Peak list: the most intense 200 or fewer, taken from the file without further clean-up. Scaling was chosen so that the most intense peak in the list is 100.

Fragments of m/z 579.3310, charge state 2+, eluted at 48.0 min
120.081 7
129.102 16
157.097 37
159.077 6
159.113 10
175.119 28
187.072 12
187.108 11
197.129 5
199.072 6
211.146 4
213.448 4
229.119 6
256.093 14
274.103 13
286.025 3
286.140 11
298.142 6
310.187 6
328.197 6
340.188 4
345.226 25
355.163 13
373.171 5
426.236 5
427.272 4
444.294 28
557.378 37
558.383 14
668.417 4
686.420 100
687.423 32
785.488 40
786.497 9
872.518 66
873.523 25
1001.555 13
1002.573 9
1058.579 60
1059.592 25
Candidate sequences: {"VGESVEIVGIR": "99%"}
PTMs: none; Elemental formula: C50H88N14O17; Explained intensity: 89%; Protein match: Elongation factor Tu (tuf, S7XMG9); Taxon: Acinetobacter junii
Assigned peaks: 175.119 (y1+ +R), 345.226 (y3+ +GI), 444.294 (y4+ +V), 557.378 (y5+ +I), 686.420 (y6+ +E), 785.488 (y7+ +V), 872.518 (y8+ +S), 1001.555 (y9+ +E), 1058.579 (y10+ +G), 157.097 (b2+ +VG), 286.140 (b3+ +E), 373.171 (b4+ +S), 328.197 (y3-NH3+), 427.272 (y4-NH3+), 668.417 (y6-H2O+), 355.163 (b4-H2O+), 129.102 (a2+), 159.077 (int(GE-CO)), 159.113 (int(SV-CO)), 187.072 (int(GE)), 187.108 (int(SV)), 229.119 (int(VE)), 256.093 (int(GES-H2O)), 274.103 (int(GES)), 558.383 (y5+ iso1), 687.423 (y6+ iso1), 786.497 (y7+ iso1), 873.523 (y8+ iso1)

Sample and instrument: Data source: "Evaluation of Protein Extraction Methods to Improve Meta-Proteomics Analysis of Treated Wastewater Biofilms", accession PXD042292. The enzyme used for digestion was trypsin. MS used: Q Exactive HF.